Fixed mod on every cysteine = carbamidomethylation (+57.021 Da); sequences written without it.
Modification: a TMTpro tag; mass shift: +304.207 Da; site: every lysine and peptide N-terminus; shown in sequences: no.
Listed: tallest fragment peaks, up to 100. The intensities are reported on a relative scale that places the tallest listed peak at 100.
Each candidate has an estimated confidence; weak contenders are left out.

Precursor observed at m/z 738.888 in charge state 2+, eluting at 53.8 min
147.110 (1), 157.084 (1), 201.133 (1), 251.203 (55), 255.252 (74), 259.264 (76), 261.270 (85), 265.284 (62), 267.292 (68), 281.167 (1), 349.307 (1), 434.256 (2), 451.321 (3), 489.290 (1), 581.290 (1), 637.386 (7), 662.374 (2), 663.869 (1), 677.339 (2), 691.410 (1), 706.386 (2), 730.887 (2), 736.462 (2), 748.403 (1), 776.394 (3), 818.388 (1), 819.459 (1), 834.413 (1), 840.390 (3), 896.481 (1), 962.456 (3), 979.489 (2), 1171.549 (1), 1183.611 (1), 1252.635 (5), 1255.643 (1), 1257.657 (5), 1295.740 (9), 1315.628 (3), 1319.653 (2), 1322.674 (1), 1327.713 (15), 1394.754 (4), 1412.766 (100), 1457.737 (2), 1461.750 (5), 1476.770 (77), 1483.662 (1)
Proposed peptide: EM(ox)CVGEK
Conf.: 90%
Lower-ranked matches: n/a
PTMs: oxidation on M2
Formula: C49[13C]14H107N11[15N]4O20S2
Monoisotopic mass: 1475.7609 Da
Matched intensity: 15%
Bonds covered: 5 of 6
Protein: peptidylprolyl isomerase (Fkbp9, G3HMQ0)
Observed mass: 1475.761 Da
Peaks accounted for: y1 (451.321) | y3 (637.386) | y4 (736.462) | y5 (896.481) | b1 (434.256) | b2 (581.290) | b4 (840.390) | b4-CH4SO (776.394) | b6-CH4SO (962.456) | p (1476.770)

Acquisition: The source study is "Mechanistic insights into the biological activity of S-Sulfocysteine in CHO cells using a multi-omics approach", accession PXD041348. The sample derives from Cricetulus griseus. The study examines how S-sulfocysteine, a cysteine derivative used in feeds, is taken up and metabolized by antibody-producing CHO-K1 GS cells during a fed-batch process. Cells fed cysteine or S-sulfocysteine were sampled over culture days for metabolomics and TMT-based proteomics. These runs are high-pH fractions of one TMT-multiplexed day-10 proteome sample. Sample details: run type: fraction series; strain: CHO-K1 GS; material: cells; extract: tryptic peptides, high pH reversed-phase fraction; fraction: fraction 2. The enzyme used for digestion was trypsin. Instrument for these spectra: timsTOF Pro.